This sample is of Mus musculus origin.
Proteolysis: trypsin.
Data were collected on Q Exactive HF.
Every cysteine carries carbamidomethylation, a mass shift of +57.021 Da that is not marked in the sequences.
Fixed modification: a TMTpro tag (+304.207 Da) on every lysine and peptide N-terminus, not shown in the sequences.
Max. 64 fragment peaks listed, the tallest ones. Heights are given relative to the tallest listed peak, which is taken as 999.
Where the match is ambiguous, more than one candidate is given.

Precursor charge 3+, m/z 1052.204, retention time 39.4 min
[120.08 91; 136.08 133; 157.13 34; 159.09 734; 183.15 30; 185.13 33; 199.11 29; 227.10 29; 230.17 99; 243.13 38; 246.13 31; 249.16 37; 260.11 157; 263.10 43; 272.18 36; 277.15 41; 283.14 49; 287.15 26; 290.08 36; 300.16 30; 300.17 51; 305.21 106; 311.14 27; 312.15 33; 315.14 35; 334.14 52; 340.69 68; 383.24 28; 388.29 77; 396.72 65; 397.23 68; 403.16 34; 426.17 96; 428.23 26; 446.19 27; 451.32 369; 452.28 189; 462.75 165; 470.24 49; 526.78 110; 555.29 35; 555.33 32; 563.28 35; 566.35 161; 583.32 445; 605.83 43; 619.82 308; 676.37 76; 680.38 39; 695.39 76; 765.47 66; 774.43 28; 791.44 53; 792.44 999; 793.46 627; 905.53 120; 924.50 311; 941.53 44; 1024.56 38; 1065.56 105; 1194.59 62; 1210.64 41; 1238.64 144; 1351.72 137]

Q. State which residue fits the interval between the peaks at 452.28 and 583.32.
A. Between the peaks lies a gap of 131.04, matching methionine (M), for which the residue mass is 131.04.

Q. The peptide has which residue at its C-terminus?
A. K (lysine).

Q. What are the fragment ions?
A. 451.32 (y1); 566.35 (y2); 695.39 (y3); 792.44 (y4); 396.72 (y4^2+); 905.53 (y5); 1065.56 (y6); 1194.59 (y7); 452.28 (b1); 583.32 (b2); 680.38 (b3); 793.46 (b4); 924.50 (b5); 1238.64 (b7); 1351.72 (b8); 774.43 (y4-H2O); 555.33 (a2); 765.47 (a4); 1210.64 (a7); 157.13 (internal AL-CO); 185.13 (internal AL); 199.11 (internal PE-CO); 227.10 (internal PE); 243.13 (internal LE); 249.16 (internal LY-CO); 260.11 (internal MQ); 263.10 (internal FD); 272.18 (internal WL-CO); 277.15 (internal LY); 283.14 (internal YF-CO); 287.15 (internal QW-CO); 290.08 (internal EC); 300.16 (internal DAL); 300.17 (internal WL); 311.14 (internal YF); 315.14 (internal QW); 334.14 (internal FDA); 403.16 (internal LEC); 426.17 (internal YFD); 428.23 (internal QWL); 446.19 (internal MQW); 470.24 (internal PIMQ); 120.08 (imm F); 136.08 (imm Y); 159.09 (imm W); 305.21 (tag ion)

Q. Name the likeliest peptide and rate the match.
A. FMPIMQWLYFDALECLPEDK - 0.99

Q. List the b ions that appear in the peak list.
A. b1, b2, b3, b4, b5, b7 and b8.